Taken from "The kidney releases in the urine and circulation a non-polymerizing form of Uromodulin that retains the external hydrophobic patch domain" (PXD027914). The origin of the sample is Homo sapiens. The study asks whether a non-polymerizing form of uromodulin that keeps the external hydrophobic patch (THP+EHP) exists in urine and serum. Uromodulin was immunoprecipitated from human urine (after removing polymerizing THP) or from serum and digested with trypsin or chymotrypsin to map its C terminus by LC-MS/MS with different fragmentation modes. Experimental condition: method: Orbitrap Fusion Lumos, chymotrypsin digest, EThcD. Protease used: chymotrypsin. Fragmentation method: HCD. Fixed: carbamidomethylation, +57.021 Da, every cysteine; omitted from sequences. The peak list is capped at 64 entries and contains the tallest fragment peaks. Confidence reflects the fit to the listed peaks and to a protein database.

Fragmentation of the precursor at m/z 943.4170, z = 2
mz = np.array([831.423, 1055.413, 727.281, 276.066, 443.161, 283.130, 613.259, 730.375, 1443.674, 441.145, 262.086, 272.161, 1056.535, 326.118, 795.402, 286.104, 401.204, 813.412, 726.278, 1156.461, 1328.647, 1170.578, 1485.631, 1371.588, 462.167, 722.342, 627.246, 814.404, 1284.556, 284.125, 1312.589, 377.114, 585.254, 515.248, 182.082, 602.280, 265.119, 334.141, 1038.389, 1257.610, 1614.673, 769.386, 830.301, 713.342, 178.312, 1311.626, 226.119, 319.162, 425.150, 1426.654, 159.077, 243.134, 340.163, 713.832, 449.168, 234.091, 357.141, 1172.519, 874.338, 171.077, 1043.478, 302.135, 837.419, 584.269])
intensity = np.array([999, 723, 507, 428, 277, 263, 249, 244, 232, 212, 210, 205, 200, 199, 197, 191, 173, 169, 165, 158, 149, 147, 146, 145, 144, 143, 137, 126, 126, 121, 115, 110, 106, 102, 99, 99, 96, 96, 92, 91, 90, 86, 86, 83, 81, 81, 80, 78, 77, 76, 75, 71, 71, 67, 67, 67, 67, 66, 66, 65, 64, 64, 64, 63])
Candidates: {"TGIENSKTPQNSADCTY": 0.99}
PTMs: only the fixed ones; Elemental formula: C76H120N22O32S; Matched intensity: 72%; Bond coverage: 14 of 16; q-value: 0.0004; Measured neutral mass: 1884.819 Da; Specificity: one end was not made by the enzyme; Order taken from the database: T1-G2, P9-Q10
Annotated peaks:
831.423 → b8
1055.413 → y9
276.066 → internal-DC
443.161 → y3
283.130 → y2
613.259 → internal-PQNSAD
730.375 → b7
1443.674 → b14
262.086 → internal-CT
272.161 → b3
1056.535 → b10
401.204 → b4
813.412 → b8-H2O
1156.461 → y10
1328.647 → b13
1170.578 → b11
1485.631 → y13
1371.588 → y12
722.342 → b14²⁺
814.404 → b8-NH3
1284.556 → y11
377.114 → internal-DCT
585.254 → b6-NH3
515.248 → b5
182.082 → y1
602.280 → b6
265.119 → y2-H2O
1038.389 → y9-NH3
1257.610 → b12
1614.673 → y14
830.301 → y7
713.342 → b7-NH3
1311.626 → b13-NH3
226.119 → internal-PQ
425.150 → y3-H2O
1426.654 → b14-NH3
159.077 → b2
243.134 → internal-IE
340.163 → internal-PQN
713.832 → b14-NH3²⁺
234.091 → internal-CT-CO
584.269 → b6-H2O